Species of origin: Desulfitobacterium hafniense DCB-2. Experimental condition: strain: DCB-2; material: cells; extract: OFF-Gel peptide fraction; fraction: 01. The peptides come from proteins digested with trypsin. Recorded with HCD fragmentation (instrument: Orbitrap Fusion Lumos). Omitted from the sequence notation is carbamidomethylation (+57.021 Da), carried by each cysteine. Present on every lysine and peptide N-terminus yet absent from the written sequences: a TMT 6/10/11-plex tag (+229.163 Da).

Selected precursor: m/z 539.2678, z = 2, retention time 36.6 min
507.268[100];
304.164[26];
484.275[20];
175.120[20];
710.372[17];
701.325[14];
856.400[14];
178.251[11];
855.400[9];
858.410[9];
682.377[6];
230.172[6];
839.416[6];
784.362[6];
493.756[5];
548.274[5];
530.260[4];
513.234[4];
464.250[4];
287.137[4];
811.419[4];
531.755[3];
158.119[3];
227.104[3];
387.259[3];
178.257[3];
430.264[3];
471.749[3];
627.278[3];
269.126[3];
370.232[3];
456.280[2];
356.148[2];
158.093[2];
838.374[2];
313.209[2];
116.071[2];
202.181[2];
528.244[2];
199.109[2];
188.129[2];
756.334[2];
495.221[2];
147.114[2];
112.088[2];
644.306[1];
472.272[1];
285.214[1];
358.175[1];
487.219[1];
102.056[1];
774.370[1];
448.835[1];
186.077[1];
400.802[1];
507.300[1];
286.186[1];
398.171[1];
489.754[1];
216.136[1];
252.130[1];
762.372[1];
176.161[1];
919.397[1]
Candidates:
#1 M[Oxidation]GNPEER (99%)
PTMs: oxidation on M1
Theoretical neutral mass: 1076.5123 Da
Backbone bonds with an ion: 5 of 6
Precursor neutral mass: 1076.521 Da
Order not shown by the fragments: P4-E5
Labelled peaks: 175.120 = y1, 304.164 = y2, 530.260 = y4, 644.306 = y5, 701.325 = y6, 548.274 = b3, 774.370 = b5, 158.093 = y1-NH3, 287.137 = y2-NH3, 513.234 = y4-NH3, 627.278 = y5-NH3, 370.232 = b2-CH4SO, 484.275 = b3-CH4SO, 710.372 = b5-CH4SO, 839.416 = b6-CH4SO, 507.268 = p-CH4SO^2+, 269.126 = GNP internal, 356.148 = PEE internal, 398.171 = GNPE internal, 102.056 = E immonium, 112.088 = R-NH3 immonium, 230.172 = cleaved tag